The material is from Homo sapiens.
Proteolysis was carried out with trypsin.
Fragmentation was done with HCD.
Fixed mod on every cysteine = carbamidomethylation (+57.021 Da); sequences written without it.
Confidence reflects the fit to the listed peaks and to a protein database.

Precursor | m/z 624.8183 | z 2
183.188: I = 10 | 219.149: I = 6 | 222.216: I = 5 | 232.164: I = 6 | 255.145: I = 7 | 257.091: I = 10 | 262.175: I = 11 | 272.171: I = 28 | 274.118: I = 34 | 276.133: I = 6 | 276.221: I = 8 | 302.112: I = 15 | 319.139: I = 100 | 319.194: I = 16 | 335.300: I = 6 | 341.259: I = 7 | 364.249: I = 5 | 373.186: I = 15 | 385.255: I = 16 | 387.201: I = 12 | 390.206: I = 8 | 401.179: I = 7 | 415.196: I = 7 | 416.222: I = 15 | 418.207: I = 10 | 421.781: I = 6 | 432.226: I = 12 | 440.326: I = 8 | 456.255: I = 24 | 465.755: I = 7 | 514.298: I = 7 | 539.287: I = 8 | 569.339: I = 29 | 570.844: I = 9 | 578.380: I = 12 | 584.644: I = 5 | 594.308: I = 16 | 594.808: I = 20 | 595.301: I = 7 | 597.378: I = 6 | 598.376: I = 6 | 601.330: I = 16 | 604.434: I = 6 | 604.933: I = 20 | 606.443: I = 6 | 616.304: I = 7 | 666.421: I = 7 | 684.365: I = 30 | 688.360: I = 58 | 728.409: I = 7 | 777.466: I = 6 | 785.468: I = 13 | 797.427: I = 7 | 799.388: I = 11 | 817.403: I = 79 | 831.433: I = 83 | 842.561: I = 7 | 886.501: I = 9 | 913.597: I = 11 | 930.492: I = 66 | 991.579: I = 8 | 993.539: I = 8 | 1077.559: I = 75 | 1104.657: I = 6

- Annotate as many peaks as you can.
    272.171 y2
  385.255 y3
  514.298 y4
  601.330 y5
  688.360 y6
  817.403 y7
  930.492 y8
  465.755 y8^2+
  1077.559 y9
  539.287 y9^2+
  319.139 b2
  432.226 b3
  255.145 y2-NH3
  799.388 y7-H2O
  302.112 b2-NH3
  415.196 b3-NH3
  616.304 precursor-NH3^2+

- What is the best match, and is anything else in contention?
  - [+43.0058]-QFLESSELPR: 90%